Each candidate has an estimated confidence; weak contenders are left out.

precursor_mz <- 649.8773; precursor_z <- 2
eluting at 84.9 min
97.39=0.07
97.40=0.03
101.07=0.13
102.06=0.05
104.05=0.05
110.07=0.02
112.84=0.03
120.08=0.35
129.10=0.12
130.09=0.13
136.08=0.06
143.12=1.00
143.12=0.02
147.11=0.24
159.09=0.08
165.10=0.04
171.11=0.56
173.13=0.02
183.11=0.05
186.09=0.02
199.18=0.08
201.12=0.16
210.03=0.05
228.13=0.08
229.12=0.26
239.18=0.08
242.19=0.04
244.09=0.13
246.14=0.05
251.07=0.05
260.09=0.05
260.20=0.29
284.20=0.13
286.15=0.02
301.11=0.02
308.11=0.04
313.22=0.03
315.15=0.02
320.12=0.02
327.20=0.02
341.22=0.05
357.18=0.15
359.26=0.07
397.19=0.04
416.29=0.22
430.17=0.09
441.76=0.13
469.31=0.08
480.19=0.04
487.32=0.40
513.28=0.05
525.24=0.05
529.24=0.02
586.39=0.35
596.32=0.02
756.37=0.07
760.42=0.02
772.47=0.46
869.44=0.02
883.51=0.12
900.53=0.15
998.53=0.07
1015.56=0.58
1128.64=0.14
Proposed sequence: GIIDQWVAGVIK (0.99)
Mods: none | Molecular formula: C61H99N15O16 | Theoretical neutral mass: 1297.7394 Da | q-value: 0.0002 | Neutral mass: 1297.740 Da
Fragment annotation:
97.39=0.07 [?]
97.40=0.03 [?]
101.07=0.13 [Imm-Q]
102.06=0.05 [?]
104.05=0.05 [?]
110.07=0.02 [?]
112.84=0.03 [?]
120.08=0.35 [?]
129.10=0.12 [y1-18]
130.09=0.13 [y1-17]
136.08=0.06 [?]
143.12=1.00 [a2]
143.12=0.02 [?]
147.11=0.24 [y1]
159.09=0.08 [Imm-W]
165.10=0.04 [?]
171.11=0.56 [b2]
173.13=0.02 [?]
183.11=0.05 [?]
186.09=0.02 [?]
199.18=0.08 [?]
201.12=0.16 [int ID-28]
210.03=0.05 [?]
228.13=0.08 [int VAG]
229.12=0.26 [int ID]
239.18=0.08 [?]
242.19=0.04 [y2-18]
244.09=0.13 [int DQ]
246.14=0.05 [?]
251.07=0.05 [?]
260.09=0.05 [?]
260.20=0.29 [y2]
284.20=0.13 [b3]
286.15=0.02 [int WV]
301.11=0.02 [?]
308.11=0.04 [?]
313.22=0.03 [?]
315.15=0.02 [int QW]
320.12=0.02 [?]
327.20=0.02 [int VAGV]
341.22=0.05 [int AGVI]
357.18=0.15 [int IDQ]
359.26=0.07 [y3]
397.19=0.04 [?]
416.29=0.22 [y4]
430.17=0.09 [int DQW]
441.76=0.13 [?]
469.31=0.08 [?]
480.19=0.04 [?]
487.32=0.40 [y5]
513.28=0.05 [?]
525.24=0.05 [?]
529.24=0.02 [int DQWV]
586.39=0.35 [y6]
596.32=0.02 [?]
756.37=0.07 [?]
760.42=0.02 [?]
772.47=0.46 [y7]
869.44=0.02 [?]
883.51=0.12 [y8-17]
900.53=0.15 [y8]
998.53=0.07 [y9-17]
1015.56=0.58 [y9]
1128.64=0.14 [y10]

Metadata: Organism: Porites lobata. Recorded for this sample: material: coral fragment; extract: host S9 post-mitochondrial protein fraction, tryptic digest. Protease: trypsin. The instrument in this experiment was Q Exactive; ions were fragmented by HCD.